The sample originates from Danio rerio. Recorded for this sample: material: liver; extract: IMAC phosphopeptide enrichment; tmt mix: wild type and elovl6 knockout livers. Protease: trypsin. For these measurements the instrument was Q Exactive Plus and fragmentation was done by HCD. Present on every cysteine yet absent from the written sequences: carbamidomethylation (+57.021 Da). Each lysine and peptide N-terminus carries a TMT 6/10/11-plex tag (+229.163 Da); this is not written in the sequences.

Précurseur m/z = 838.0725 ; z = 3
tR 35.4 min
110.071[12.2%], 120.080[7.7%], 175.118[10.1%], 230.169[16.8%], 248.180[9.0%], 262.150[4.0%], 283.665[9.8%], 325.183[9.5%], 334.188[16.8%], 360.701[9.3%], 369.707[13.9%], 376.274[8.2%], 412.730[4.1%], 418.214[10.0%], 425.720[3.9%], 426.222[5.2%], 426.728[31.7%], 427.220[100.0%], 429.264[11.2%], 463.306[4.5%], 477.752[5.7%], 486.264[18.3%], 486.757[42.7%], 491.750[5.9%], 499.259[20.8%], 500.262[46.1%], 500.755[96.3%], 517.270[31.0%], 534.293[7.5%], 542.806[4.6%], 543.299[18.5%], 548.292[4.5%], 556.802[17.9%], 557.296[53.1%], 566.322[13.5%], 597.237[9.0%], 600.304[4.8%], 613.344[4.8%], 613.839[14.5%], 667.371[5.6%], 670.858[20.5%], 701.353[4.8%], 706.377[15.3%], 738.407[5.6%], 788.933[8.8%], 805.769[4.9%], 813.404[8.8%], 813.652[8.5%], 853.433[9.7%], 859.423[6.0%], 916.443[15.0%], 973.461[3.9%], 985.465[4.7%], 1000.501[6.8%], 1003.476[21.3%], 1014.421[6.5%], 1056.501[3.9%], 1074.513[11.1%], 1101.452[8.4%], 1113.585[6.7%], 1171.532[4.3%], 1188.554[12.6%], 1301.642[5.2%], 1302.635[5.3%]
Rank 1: GAAHTAN(+0.98)FLLNASGGTTT(+79.97)PASSR 90%
Modifications: deamidation on N7 and phosphorylation on T18
Chemical formula: C100[13C]4H168N30[15N]O39P
Source protein: ATP-citrate synthase isoform X1 (aclya, A0AC58ILN4)
Location: 430-452
Organism: Danio rerio
Order not fixed by the main ion series: G1-A3, G14-T18, P19-S21
Peak labels: 175.12 = y1 | 262.15 = y2 | 517.27 = y5 | 1014.42 = y10 | 1101.45 = y11 | 429.26 = b3 | 566.32 = b4 | 283.67 = b4(2+) | 667.37 = b5 | 334.19 = b5(2+) | 738.41 = b6 | 369.71 = b6(2+) | 853.43 = b7 | 427.22 = b7(2+) | 1000.50 = b8 | 500.76 = b8(2+) | 1113.59 = b9 | 557.30 = b9(2+) | 613.84 = b10(2+) | 670.86 = b11(2+) | 706.38 = b12(2+) | 499.26 = y5-18 | 600.30 = y6-98 | 701.35 = y7-98 | 859.42 = y9-98 | 916.44 = y10-98 | 1003.48 = y11-98 | 1074.51 = y12-98 | 1188.55 = y13-98 | 1301.64 = y14-98 | 325.18 = b5-18(2+) | 360.70 = b6-18(2+) | 418.21 = b7-18(2+) | 491.75 = b8-18(2+) | 548.29 = b9-18(2+) | 110.07 = immonium H | 120.08 = immonium F | 230.17 = cleaved tag | 1302.64 = y14-98 13C